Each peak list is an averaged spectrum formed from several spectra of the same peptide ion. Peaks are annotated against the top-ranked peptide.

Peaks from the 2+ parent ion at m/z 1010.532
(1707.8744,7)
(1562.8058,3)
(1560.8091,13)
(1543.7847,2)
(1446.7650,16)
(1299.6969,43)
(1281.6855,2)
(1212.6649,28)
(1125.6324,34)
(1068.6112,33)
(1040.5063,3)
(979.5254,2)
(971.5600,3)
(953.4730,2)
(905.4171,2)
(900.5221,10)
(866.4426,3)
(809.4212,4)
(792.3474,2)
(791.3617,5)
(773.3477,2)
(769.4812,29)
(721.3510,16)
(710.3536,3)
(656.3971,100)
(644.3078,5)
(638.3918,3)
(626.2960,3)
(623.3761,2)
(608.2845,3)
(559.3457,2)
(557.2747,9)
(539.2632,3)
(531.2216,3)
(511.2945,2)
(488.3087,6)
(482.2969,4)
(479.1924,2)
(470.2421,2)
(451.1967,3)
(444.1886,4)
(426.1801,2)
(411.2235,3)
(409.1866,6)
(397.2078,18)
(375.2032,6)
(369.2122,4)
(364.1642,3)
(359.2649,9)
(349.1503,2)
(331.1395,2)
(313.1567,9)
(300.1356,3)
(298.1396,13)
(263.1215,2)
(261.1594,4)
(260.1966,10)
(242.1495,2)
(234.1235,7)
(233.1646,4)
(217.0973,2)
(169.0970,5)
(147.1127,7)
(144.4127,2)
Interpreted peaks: 147.1127 -> y1 +K, 260.1966 -> y2 +L, 359.2649 -> y3 +V, 488.3087 -> y4 +E, 559.3457 -> y5 +A, 656.3971 -> y6 +P, 769.4812 -> y7 +L, 900.5221 -> y8 +M, 971.5600 -> y9 +A, 1068.6112 -> y10 +P, 1125.6324 -> y11 +G, 1212.6649 -> y12 +S, 1299.6969 -> y13 +S, 1446.7650 -> y14 +F, 1560.8091 -> y15 +N, 1707.8744 -> y16 +F, 638.3918 -> y6-H2O, 1281.6855 -> y13-H2O, 1543.7847 -> y15-NH3, 557.2747 -> b5-NH3, 169.0970 -> internal PA, 233.1646 -> internal IF-CO, 242.1495 -> internal QI, 261.1594 -> internal IF, 298.1396 -> internal PAE, 300.1356 -> internal PAM, 331.1395 -> internal NFS-H2O, 349.1503 -> internal NFS, 375.2032 -> internal IFN, 397.2078 -> internal PAEV, 409.1866 -> internal FNF, 411.2235 -> internal LPAE
Suggested sequence: AQIFNFSSGPAMLPAEVLK
P(correct): 99%
Elemental formula: C93H146N22O26S
Theoretical neutral mass: 2019.0499 Da
Share of listed intensity explained: 79%
Bonds covered: 16 of 18
Protein: Phosphoserine aminotransferase (serC, P23721)
Protein's organism: Escherichia coli
Order not fixed by the main ion series: A1-I3

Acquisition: The biological source of the sample is Escherichia coli. Which fragmentation method? HCD.